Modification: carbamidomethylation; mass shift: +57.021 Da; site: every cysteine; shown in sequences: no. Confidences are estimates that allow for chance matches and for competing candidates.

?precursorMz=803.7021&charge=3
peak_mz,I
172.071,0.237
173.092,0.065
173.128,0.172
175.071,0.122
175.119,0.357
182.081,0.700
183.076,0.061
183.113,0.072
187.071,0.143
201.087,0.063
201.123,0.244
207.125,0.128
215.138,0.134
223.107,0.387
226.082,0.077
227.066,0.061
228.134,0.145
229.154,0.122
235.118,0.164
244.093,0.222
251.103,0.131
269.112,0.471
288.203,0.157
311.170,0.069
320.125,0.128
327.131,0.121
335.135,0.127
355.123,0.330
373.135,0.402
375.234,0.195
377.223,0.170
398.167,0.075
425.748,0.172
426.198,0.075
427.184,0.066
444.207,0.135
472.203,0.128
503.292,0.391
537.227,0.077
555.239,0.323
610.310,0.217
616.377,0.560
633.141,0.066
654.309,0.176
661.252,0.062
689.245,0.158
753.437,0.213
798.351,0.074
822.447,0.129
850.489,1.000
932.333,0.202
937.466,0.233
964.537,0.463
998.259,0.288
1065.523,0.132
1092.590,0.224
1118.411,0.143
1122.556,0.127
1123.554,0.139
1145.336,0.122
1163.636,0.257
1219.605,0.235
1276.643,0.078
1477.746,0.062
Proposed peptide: GNYCGHNEWQAQNPHIQSIR
Confidence: 99%
PTMs: only the fixed ones
Molecular formula: C102H149N35O32S
Calculated monoisotopic mass: 2408.0829 Da
Share of listed intensity explained: 40%
From protein: Gamma-crystallin N-B (crygnb, Q6DGY7)
Protein positions: 158-177
Ions assigned: 172.071 b2; 175.119 y1; 288.203 y2; 335.135 b3; 375.234 y3; 377.223 y6++; 425.748 y7++; 503.292 y4; 616.377 y5; 661.252 a6; 689.245 b6; 753.437 y6; 850.489 y7; 932.333 b8; 964.537 y8; 1092.590 y9; 1118.411 b9; 1163.636 y10

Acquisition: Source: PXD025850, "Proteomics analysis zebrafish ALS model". The material is from Danio rerio. Sample conditions: material: whole larvae; time: 6 days post fertilization. Proteins were cut into peptides with trypsin. Note that the instrument was Q Exactive.